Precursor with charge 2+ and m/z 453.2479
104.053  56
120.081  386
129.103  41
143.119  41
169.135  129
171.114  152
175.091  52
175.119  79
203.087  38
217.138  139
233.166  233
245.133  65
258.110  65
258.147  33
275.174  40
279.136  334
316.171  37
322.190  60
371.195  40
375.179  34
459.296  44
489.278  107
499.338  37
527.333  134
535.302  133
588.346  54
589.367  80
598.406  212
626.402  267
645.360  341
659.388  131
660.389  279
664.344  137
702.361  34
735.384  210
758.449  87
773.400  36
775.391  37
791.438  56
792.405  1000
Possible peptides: {"IGAENVFR": "99%"}
Modifications: none | Molecular formula: C40H64N12O12 | Calculated monoisotopic mass: 904.4767 Da | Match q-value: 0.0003 | Source protein: Sodium-independent anion transporter (C3Y92_01635, A0A4P6HJM7) | Position in protein: 567-574 | Precursor neutral mass: 904.481 Da | Order not shown by the fragments: N5-V6
Interpreted peaks: 120.081 -> Imm-F, 143.119 -> a(2), 171.114 -> b(2), 175.119 -> y(1), 258.110 -> internal GAE, 322.190 -> y(2), 371.195 -> b(4), 535.302 -> y(4), 664.344 -> y(5), 735.384 -> y(6), 792.405 -> y(7)
Looks chimeric with: LMAVGLSGR [z=2] - 245.133 -> b(2), 316.171 -> b(3), 489.278 -> y(5), 588.346 -> y(6), 659.388 -> y(7)

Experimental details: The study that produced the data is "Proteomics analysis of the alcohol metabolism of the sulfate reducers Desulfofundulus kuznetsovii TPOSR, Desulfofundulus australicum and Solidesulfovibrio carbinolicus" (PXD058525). Experimental condition: material: cells; genotype: wild type; treatment: electron donor: methanol; dose: 20 mM; medium: sulfate basal medium with cobalt and vitamin B12; time: mid-exponential phase. Proteolysis: trypsin. Recorded with HCD fragmentation (instrument: Orbitrap Exploris 480).